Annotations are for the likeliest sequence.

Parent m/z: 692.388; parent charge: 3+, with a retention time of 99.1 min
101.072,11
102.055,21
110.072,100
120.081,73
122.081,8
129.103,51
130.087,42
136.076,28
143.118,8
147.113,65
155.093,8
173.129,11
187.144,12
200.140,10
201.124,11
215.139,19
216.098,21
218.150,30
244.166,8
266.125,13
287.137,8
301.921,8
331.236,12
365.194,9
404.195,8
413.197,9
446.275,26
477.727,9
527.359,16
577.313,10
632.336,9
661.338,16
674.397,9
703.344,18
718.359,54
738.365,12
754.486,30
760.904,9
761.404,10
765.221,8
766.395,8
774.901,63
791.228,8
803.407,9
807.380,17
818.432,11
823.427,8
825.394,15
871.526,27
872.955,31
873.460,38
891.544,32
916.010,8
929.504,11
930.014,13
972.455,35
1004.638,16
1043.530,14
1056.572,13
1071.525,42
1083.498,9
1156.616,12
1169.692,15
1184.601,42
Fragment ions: 101.07 (Q immonium), 102.06 (E immonium), 110.07 (H immonium), 120.08 (F immonium), 129.10 (y1-H2O), 130.09 (y1-NH3), 147.11 (y1), 200.14 (y2-H2O), 201.12 (y2-NH3), 218.15 (y2), 331.24 (y3), 365.19 (int(IHN)), 404.20 (b7-H2O++), 413.20 (b7++), 446.28 (y8++), 477.73 (b8-H2O++), 527.36 (y5), 661.34 (b11++), 718.36 (b12++), 754.49 (y7), 766.40 (b13-NH3++), 774.90 (b13++), 807.38 (b7-H2O), 823.43 (b14++), 825.39 (b7), 872.96 (b15++), 873.46 (b15++ 13C), 891.54 (y8), 929.50 (b16++), 930.01 (b16++ 13C), 972.46 (b8), 1004.64 (y9), 1043.53 (a9), 1071.53 (b9), 1156.62 (a10), 1184.60 (b10)
Best hit: [Gln->pyro-Glu]-QQRNEVSFVIHNLPVLAK
P(correct): 99%
Mods: cyclisation to pyroglutamate on the N-terminus
Chemical formula: C94H151N27O26
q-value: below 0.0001
Order not fixed by the main ion series: Q1-S7

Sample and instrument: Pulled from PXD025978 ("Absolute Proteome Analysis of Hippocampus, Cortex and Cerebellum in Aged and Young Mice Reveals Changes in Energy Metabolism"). Sample: Mus musculus. Proteolytic enzyme: trypsin. The instrument in this experiment was Q Exactive HF; ions were fragmented by HCD.